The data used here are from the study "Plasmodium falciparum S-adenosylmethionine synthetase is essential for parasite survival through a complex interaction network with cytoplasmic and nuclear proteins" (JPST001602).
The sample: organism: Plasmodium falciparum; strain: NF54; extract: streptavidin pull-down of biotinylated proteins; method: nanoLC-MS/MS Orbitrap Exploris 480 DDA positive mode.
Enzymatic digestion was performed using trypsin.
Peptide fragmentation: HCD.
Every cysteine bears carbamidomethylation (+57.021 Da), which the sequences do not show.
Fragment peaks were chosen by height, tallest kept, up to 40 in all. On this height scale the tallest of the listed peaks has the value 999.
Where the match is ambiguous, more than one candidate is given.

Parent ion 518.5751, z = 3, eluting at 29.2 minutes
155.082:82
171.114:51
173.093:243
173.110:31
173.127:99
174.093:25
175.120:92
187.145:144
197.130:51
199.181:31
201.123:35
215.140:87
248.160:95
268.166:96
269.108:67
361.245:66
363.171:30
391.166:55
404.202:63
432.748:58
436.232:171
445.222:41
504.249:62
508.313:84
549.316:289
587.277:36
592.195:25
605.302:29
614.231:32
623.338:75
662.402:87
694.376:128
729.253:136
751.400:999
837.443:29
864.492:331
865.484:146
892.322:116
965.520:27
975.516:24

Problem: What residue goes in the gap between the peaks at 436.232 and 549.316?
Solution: With a residue mass of 113.084, leucine or isoleucine (L/I) matches the gap of 113.084.

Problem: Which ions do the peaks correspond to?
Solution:
* 175.120 = y1 +R
* 436.232 = y3 +FN
* 549.316 = y4 +L
* 662.402 = y5 +I
* 269.108 = b2 +HM
* 614.231 = b5 +TDE
* 729.253 = b6 +D
* 892.322 = b7 +Y

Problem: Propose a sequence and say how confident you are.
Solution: HMTDEDYILFNR
Conf.: 99%

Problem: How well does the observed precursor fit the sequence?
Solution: Compared with the calculated m/z (518.5733), the error amounts to +3.5 ppm.

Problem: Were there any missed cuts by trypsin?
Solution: No, none.

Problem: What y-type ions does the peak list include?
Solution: y1, y3, y4 and y5.

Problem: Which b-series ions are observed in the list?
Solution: b2, b5, b6 and b7.